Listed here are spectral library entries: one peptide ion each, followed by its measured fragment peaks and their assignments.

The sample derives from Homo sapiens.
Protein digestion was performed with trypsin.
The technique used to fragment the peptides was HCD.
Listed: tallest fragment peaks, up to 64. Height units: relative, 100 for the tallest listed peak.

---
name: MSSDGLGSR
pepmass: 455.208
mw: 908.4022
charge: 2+
masses: [101.071, 104.053, 110.071, 113.096, 115.050, 115.087, 127.087, 129.102, 146.063, 155.081, 156.076, 157.060, 173.128, 175.071, 175.119, 185.056, 191.085, 201.069, 201.123, 203.066, 210.587, 210.593, 211.144, 212.103, 219.079, 226.118, 272.087, 278.149, 284.171, 286.649, 288.101, 300.133, 309.155, 319.171, 337.167, 345.509, 345.844, 363.686, 386.145, 391.192, 393.924, 427.208, 432.256, 437.195, 440.723, 469.234, 489.276, 494.307, 505.235, 517.760, 572.293, 582.311, 604.304, 620.263, 670.314, 673.324, 691.336, 707.294, 726.367, 742.348, 760.358, 778.368, 788.351, 938.504]
heights: [8, 59, 22, 3, 5, 7, 5, 5, 23, 8, 5, 5, 52, 17, 10, 3, 39, 5, 10, 9, 17, 10, 3, 4, 23, 10, 4, 13, 5, 4, 6, 4, 5, 16, 5, 20, 11, 6, 4, 4, 5, 12, 7, 4, 13, 6, 34, 15, 6, 4, 5, 21, 21, 10, 4, 5, 80, 19, 4, 8, 7, 100, 6, 12]
ann: [null, "imm(M)", null, null, null, null, null, null, null, null, null, "internal SS-18", null, "internal SS", "y(1)", "internal SD-18", "a(2)", "b(2)-18", null, "internal SD", null, null, null, null, "b(2)", null, null, null, null, null, "b(3)-18", null, null, "y(3)", "y(7)-18^2", null, null, null, null, null, null, null, "y(4)", null, null, null, "y(5)", null, null, null, null, null, "y(6)", null, null, "y(7)-18", "y(7)", null, null, null, "y(8)-18", "y(8)", null, null]
Reliability: firm, 99%

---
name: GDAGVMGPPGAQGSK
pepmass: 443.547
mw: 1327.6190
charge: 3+
masses: [110.072, 120.081, 127.051, 127.087, 129.103, 130.087, 136.076, 145.061, 147.113, 155.082, 155.118, 157.134, 166.062, 169.134, 173.056, 175.120, 183.113, 185.129, 189.069, 198.088, 199.181, 201.124, 210.088, 212.119, 226.118, 227.103, 228.134, 244.093, 251.150, 255.109, 257.139, 268.109, 283.105, 285.134, 291.167, 298.141, 301.115, 309.156, 322.672, 354.178, 361.118, 371.200, 372.191, 400.183, 401.217, 402.200, 415.165, 419.227, 439.204, 441.155, 454.279, 490.263, 516.239, 547.285, 554.238, 570.234, 585.319, 626.327, 644.337, 662.313, 700.345, 741.390, 771.384, 798.410]
heights: [16, 12, 39, 17, 28, 11, 7, 10, 14, 14, 9, 23, 5, 6, 17, 4, 6, 11, 5, 4, 8, 6, 7, 4, 7, 4, 14, 7, 5, 14, 5, 8, 17, 13, 11, 5, 6, 5, 7, 14, 6, 18, 5, 5, 4, 6, 4, 6, 5, 7, 5, 6, 5, 35, 7, 7, 13, 11, 100, 5, 19, 15, 13, 16]
ann: [null, null, null, "internal GP-28", "y(1)-18", "y(1)-17", null, "a(2)", "y(1)", "internal GP", null, null, null, null, "b(2)", null, null, null, "internal MG", null, null, null, null, null, "internal PGA", null, "internal AGV", "b(3)", null, null, null, null, "b(4)-18", null, "y(3)", null, "b(4)", "internal GPPG", "y(7)^2", "internal PGAQ", null, "y(8)^2", "a(5)", "b(5)", "y(4)-18", "y(4)-17", null, "y(4)", null, null, null, "y(5)", null, "y(6)", null, "b(7)-18", null, "y(7)-18", "y(7)", null, null, "y(8)", null, "y(9)"]
Reliability: firm, 99%

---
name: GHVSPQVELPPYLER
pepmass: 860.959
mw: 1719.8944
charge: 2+
masses: [110.072, 115.087, 122.072, 134.072, 150.067, 166.062, 167.094, 175.119, 178.047, 178.062, 195.089, 226.120, 231.126, 237.136, 248.152, 276.147, 282.121, 294.158, 304.164, 306.157, 325.190, 328.143, 334.153, 336.168, 346.153, 352.163, 363.179, 381.190, 412.222, 417.249, 454.231, 471.263, 600.306, 606.306, 617.335, 618.318, 677.370, 705.371, 714.384, 715.396, 756.405, 757.391, 774.419, 799.371, 887.504, 929.489, 947.500, 998.535, 1016.549, 1115.617, 1117.640, 1226.659, 1340.730, 1427.765, 1526.836]
heights: [10, 1, 18, 5, 8, 1, 14, 6, 1, 32, 100, 12, 2, 3, 4, 18, 1, 44, 1, 1, 6, 2, 3, 3, 9, 6, 8, 22, 1, 4, 3, 5, 4, 2, 1, 2, 8, 4, 5, 3, 3, 6, 54, 1, 14, 1, 5, 4, 16, 10, 1, 3, 30, 15, 5]
ann: ["imm(H)", null, null, null, null, null, "a(2)", "y(1)", null, null, "b(2)", "internal PQ", null, "internal HV", null, "b(3)-18", null, "b(3)", "y(2)", null, "internal PQV", null, null, null, null, null, "b(4)-18", "b(4)", "internal VSPQ", "y(3)", "internal PQVE", "internal LPPY", "internal PPYLE", "b(6)", null, null, "y(5)", "b(7)", "y(12)^2", null, "y(6)-18", "y(6)-17", "y(6)", null, "y(7)", "b(9)-18", "b(9)", "y(8)-18", "y(8)", "y(9)", null, "y(10)-17", "y(11)", "y(12)", "y(13)"]
Reliability: firm, 99%